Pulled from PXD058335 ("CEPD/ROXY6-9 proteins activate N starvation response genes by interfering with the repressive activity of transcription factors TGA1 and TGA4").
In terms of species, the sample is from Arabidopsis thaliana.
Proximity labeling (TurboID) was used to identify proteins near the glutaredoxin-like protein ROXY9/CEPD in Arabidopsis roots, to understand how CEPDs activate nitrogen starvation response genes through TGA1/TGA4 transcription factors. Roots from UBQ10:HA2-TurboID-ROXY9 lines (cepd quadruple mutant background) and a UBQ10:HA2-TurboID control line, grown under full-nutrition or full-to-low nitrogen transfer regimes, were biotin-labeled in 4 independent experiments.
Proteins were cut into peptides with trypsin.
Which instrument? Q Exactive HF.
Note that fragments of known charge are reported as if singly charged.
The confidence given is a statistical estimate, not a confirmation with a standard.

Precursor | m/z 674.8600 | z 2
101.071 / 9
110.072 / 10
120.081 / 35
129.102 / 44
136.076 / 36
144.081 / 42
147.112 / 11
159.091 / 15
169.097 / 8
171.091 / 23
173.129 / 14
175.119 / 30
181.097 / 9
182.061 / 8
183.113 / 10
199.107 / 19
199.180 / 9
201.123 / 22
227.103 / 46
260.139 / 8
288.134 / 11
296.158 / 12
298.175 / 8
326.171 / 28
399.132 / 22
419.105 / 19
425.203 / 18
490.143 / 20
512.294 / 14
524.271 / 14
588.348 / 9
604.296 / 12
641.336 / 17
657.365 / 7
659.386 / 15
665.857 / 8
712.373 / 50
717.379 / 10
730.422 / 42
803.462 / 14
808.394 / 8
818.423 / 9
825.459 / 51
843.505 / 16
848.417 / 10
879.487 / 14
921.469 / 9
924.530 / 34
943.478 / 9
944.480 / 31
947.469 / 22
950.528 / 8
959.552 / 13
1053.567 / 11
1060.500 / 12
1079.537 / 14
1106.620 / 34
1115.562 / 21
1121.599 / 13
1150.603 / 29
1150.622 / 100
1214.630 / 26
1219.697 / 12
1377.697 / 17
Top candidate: (+27.99)-VAPEVIAEHTVR
Chance of being right: 80%
Observed mass: 1347.705 Da
Peak identities: 110.072: H immonium, 175.119: y1, 181.097: b2-H2O, 199.107: b2, 296.158: b3, 326.171: int PEV, 425.203: b4, 512.294: y4, 524.271: b5, 641.336: y5, 665.857: precursor-H2O 2+, 712.373: y6, 825.459: y7, 924.530: y8, 1053.567: y9, 1150.622: y10